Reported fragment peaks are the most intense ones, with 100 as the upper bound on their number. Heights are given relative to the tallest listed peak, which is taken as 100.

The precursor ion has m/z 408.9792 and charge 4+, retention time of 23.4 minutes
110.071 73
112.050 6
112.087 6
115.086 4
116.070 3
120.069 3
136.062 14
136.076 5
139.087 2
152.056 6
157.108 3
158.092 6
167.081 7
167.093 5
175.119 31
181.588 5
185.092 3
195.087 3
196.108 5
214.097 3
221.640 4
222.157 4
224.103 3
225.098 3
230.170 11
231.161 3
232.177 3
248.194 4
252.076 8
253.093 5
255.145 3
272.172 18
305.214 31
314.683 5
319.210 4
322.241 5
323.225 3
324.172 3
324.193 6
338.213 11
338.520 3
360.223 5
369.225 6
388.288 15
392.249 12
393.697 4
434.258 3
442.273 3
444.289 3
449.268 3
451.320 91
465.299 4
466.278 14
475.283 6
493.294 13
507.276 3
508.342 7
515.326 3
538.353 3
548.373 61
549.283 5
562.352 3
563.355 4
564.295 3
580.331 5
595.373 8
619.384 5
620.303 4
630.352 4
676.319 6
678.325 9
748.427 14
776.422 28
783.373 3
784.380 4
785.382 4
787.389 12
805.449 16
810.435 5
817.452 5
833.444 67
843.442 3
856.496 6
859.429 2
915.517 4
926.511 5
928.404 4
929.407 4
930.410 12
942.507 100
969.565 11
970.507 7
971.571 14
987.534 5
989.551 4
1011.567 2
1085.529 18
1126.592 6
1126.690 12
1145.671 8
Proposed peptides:
- [+304.2071]-RGEEGHDPK[+304.2071], probability 99%
Modifications: a TMTpro tag on the N-terminus and a TMTpro tag on K9 | Calculated monoisotopic mass: 1631.8877 Da | Mass error: +0.0 ppm | Explained intensity: 52% | Backbone bonds with an ion: 7 of 8 | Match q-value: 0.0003 | Source protein: Heterogeneous nuclear ribonucleoprotein A3 (Hnrnpa3, Q8BG05) | Protein positions: 21-29 | Protein's organism: Mus musculus
Marked peaks: a6 (942.507) | y1 (451.320) | imm. H (110.071) | b5 (833.444) | y2 (548.373) | intact tag (305.214) | b4 (776.422) | b7 (1085.529) | a5 (805.449) | a4 (748.427) | b6 (970.507) | b3^2 (324.193) | imm. R-NH3 (112.087) | y7-H2O^2 (549.283) | a3 (619.384) | b3-NH3 (630.352) | b1^2 (231.161) | b6^3 (324.172)

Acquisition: The sample comes from Mus musculus. The sample: material: chondrocytes; extract: phosphopeptide enriched (Fe-NTA); fraction: 06. Proteolytic enzyme: trypsin. MS instrument: Orbitrap Fusion Lumos.